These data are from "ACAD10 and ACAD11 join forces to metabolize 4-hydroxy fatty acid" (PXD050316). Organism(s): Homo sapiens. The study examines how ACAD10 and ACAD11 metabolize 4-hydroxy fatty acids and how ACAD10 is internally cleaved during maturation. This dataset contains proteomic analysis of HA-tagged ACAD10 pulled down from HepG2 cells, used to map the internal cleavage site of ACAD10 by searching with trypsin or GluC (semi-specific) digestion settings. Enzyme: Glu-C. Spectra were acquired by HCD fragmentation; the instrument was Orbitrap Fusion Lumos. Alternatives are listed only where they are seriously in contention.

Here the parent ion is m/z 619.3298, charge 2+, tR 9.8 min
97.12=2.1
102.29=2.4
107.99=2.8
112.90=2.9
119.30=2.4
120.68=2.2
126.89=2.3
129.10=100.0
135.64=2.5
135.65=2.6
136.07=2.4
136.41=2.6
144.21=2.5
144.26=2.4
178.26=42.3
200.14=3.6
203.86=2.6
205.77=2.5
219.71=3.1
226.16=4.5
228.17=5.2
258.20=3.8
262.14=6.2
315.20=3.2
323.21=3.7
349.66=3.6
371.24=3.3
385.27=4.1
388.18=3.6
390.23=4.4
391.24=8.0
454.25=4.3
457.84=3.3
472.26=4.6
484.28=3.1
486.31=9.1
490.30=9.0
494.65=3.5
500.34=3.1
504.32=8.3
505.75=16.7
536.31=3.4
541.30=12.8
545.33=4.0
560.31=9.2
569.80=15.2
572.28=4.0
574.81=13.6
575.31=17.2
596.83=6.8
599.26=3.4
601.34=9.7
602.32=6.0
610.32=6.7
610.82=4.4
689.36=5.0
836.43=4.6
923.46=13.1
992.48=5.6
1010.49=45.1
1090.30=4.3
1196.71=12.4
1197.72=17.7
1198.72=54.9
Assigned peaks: 1010.49 (y8), 505.75 (y8^2+), 569.80 (y9^2+), 923.46 (y7), 560.31 (y4), 610.32 (parent-H2O^2+), 992.48 (y8-H2O), 228.17 (b2), 689.36 (y5), 836.43 (y6), 610.82 (parent-NH3^2+), 315.20 (b3)
Peptide: VKSSFEKRQE (almost certain)
PTMs: none
Chemical formula: C53H88N16O18
Cleavages seen: 6 of 9
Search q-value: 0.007
From protein: U3 small nucleolar ribonucleoprotein protein MPP10 (MPHOSPH10, O00566)
Location: 356-365
Organism: Homo sapiens